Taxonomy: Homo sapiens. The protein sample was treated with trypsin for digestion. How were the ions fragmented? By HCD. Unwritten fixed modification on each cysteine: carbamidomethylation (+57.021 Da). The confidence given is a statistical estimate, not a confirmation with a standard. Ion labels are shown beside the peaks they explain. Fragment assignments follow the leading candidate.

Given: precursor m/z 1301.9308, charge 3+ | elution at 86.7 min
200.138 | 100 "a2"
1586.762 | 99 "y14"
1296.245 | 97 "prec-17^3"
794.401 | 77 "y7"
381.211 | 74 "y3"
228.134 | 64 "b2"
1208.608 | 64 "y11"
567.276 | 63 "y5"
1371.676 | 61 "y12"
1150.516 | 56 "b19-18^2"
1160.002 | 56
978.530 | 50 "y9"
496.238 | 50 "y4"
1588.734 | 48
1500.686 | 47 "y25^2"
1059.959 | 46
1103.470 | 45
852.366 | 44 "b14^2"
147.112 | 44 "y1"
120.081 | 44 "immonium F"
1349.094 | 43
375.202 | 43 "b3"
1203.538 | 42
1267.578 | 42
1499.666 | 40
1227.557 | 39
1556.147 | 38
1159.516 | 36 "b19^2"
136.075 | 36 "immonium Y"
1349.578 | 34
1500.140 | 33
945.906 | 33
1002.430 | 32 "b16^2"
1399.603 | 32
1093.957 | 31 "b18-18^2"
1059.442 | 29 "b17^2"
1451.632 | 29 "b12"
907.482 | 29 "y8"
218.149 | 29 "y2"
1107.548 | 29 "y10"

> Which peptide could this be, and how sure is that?
NLFNEGNDVYREHDWNNSISQYTEALNIADYAK
Confidence in the match: firm, 99%
Other contenders: none found